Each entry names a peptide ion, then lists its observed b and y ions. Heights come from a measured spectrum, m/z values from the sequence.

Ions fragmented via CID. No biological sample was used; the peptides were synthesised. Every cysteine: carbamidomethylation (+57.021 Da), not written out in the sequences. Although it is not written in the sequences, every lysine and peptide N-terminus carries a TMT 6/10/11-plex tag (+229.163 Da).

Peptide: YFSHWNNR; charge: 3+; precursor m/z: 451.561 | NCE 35
175.119 100 y(1)
289.162 40 y(2)
295.146 10 y(4)^2+
363.675 160 y(5)^2+
382.700 210 b(4)^2+
393.234 30 b(1)
403.205 300 y(3)
407.191 20 y(6)^2+
475.740 80 b(5)^2+
480.725 10 y(7)^2+
532.761 50 b(6)^2+
540.302 90 b(2)
589.284 999 y(4)
589.783 270 b(7)^2+
627.334 380 b(3)
726.343 20 y(5)
764.393 130 b(4)

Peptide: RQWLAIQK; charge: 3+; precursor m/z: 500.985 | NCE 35
252.671 70 y(2)^2+
257.669 120 b(2)^2+
309.213 10 y(3)^2+
344.731 100 y(4)^2+
350.708 200 b(3)^2+
376.276 539 y(1)
386.271 120 b(1)
401.273 120 y(5)^2+
407.250 460 b(4)^2+
442.769 999 b(5)^2+
494.313 639 y(6)^2+
504.334 50 y(2)
514.330 120 b(2)
558.342 10 y(7)^2+
563.340 240 b(7)^2+
617.418 490 y(3)
688.456 709 y(4)
700.409 30 b(3)
801.540 50 y(5)
813.493 60 b(4)
884.530 160 b(5)
987.619 40 y(6)
997.614 70 b(6)
1125.673 20 b(7)

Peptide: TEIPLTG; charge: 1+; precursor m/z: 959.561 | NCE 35
331.218 50 b(1)
387.224 20 y(4)
460.260 659 b(2)
573.345 999 b(3)
670.397 50 b(4)
783.481 200 b(5)
884.529 230 b(6)

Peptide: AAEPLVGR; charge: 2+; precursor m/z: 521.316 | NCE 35
175.119 130 y(1)
232.140 30 y(2)
271.176 10 y(5)^2+
301.207 120 b(1)
331.209 30 y(3)
371.216 10 y(7)^2+
372.244 120 b(2)
444.293 20 y(4)
501.287 999 b(3)
541.346 769 y(5)
598.340 50 b(4)
670.388 80 y(6)
711.424 320 b(5)
741.425 170 y(7)
810.492 200 b(6)
867.514 200 b(7)

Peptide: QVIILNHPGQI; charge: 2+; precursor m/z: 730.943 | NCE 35
260.160 20 y(2)
317.182 20 y(3)
358.229 80 b(1)
414.235 470 y(4)
457.297 60 b(2)
502.798 40 y(9)^2+
524.329 140 b(7)^2+
551.294 40 y(5)
552.332 20 y(10)^2+
570.381 110 b(3)
572.856 90 b(8)^2+
601.366 210 b(9)^2+
665.337 999 y(6)
683.465 170 b(4)
778.421 40 y(7)
796.549 140 b(5)
891.505 40 y(8)
910.592 320 b(6)
1004.589 70 y(9)
1047.651 889 b(7)
1103.657 40 y(10)

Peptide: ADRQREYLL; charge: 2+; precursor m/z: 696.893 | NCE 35
301.207 55 b(1)
408.249 240 y(3)
416.234 629 b(2)
428.751 278 b(5)^2+
489.280 444 y(7)^2+
493.272 240 b(6)^2+
546.793 37 y(8)^2+
572.335 74 b(3)
574.804 240 b(7)^2+
631.346 999 b(8)^2+
821.452 92 y(6)
977.553 407 y(7)

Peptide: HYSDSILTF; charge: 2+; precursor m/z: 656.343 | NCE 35
267.134 130 y(2)
366.679 10 b(4)^2+
367.229 20 b(1)
380.218 40 y(3)
410.195 40 b(5)^2+
466.737 280 b(6)^2+
493.302 10 y(4)
523.279 390 b(7)^2+
530.292 30 b(2)
573.803 999 b(8)^2+
580.334 10 y(5)
617.324 30 b(3)
732.351 20 b(4)
819.383 40 b(5)
932.468 240 b(6)
1045.552 300 b(7)

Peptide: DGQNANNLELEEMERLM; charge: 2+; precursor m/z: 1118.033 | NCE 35
345.197 400 b(1)
402.219 20 b(2)
419.243 80 y(3)
530.277 40 b(3)
548.286 20 y(4)
644.320 80 b(4)
679.327 130 y(5)
715.357 80 b(5)
808.369 190 y(6)
829.400 90 b(6)
917.427 10 y(15)^2+
937.412 100 y(7)
943.443 110 b(7)
945.938 10 y(16)^2+
986.965 390 b(15)^2+
1043.507 190 b(16)^2+
1050.496 310 y(8)
1056.527 130 b(8)
1179.538 100 y(9)
1185.570 250 b(9)
1292.622 80 y(10)
1298.654 100 b(10)
1406.665 70 y(11)
1427.696 160 b(11)
1520.708 80 y(12)
1556.739 90 b(12)
1591.745 80 y(13)
1687.780 30 b(13)
1705.788 50 y(14)
1816.822 70 b(14)
1833.847 20 y(15)
1890.868 999 y(16)

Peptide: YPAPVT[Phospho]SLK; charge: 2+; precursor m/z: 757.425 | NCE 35
376.276 280 y(1)
393.234 999 b(1)
428.741 160 y(5)^2+
477.267 70 y(6)^2+
489.360 150 y(2)
490.286 100 b(2)
512.786 110 y(7)^2+
561.323 689 b(3)
576.392 909 y(3)
658.376 60 b(4)
856.474 120 y(5)
938.459 10 b(6)
953.527 330 y(6)
1024.564 430 y(7)
1025.491 60 b(7)
1121.617 699 y(8)
1138.575 110 b(8)

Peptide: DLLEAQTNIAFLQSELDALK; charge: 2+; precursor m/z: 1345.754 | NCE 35
376.276 166 y(1)
458.281 166 b(2)
489.360 278 y(2)
560.397 777 y(3)
571.365 389 b(3)
675.424 278 y(4)
696.900 55 y(10)^2+
700.408 611 b(4)
732.419 166 y(11)^2+
771.445 555 b(5)
788.508 389 y(5)
788.961 222 y(12)^2+
845.982 111 y(13)^2+
896.506 111 y(14)^2+
899.504 555 b(6)
917.551 222 y(6)
960.536 333 y(15)^2+
1000.551 500 b(7)
1004.583 611 y(7)
1060.575 555 y(17)^2+
1114.594 943 b(8)
1132.641 666 y(8)
1173.660 389 y(19)^2+
1227.678 888 b(9)
1245.725 943 y(9)
1298.715 888 b(10)
1392.794 777 y(10)
1445.784 555 b(11)
1463.831 999 y(11)
1558.868 444 b(12)
1576.915 389 y(12)
1686.926 500 b(13)
1690.958 389 y(13)
1773.958 111 b(14)
1792.005 389 y(14)
1903.001 278 b(15)
1920.064 333 y(15)
1991.101 333 y(16)

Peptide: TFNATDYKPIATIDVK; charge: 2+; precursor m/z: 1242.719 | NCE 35
376.276 130 y(1)
475.344 579 y(2)
478.286 40 b(2)
543.342 80 y(8)^2+
590.371 220 y(3)
592.329 40 b(3)
663.366 90 b(4)
700.385 70 b(8)^2+
703.455 80 y(4)
748.911 40 b(9)^2+
764.414 60 b(5)
803.503 430 y(10)^2+
804.503 250 y(5)
805.453 130 b(10)^2+
840.972 130 b(11)^2+
861.016 60 y(11)^2+
875.540 220 y(6)
879.441 789 b(6)
891.496 60 b(12)^2+
911.540 60 y(12)^2+
947.059 120 y(13)^2+
948.038 20 b(13)^2+
988.624 50 y(7)
1004.080 30 y(14)^2+
1005.551 509 b(14)^2+
1042.504 170 b(7)
1055.085 300 b(15)^2+
1077.614 100 y(15)^2+
1085.677 999 y(8)
1399.762 619 b(8)
1442.935 140 y(9)
1496.815 30 b(9)
1605.998 460 y(10)
1609.899 160 b(10)
1680.936 120 b(11)
1721.025 50 y(11)
1781.984 60 b(12)
1822.073 30 y(12)
1893.110 20 y(13)
1895.068 60 b(13)

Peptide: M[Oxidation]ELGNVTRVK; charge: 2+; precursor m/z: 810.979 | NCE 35
376.276 828 y(1)
377.206 342 b(1)
473.306 86 y(6)^2+
475.344 542 y(2)
501.816 86 y(7)^2+
506.248 542 b(2)
558.359 942 y(8)^2+
573.811 400 b(8)^2+
619.332 400 b(3)
623.345 485 b(9)^2+
631.445 200 y(3)
676.354 114 b(4)
732.493 999 y(4)
790.397 314 b(5)
831.561 200 y(5)
889.465 314 b(6)
945.604 114 y(6)
990.513 171 b(7)
1002.626 628 y(7)
1115.710 885 y(8)
1146.614 285 b(8)
1244.752 314 y(9)
1245.682 856 b(9)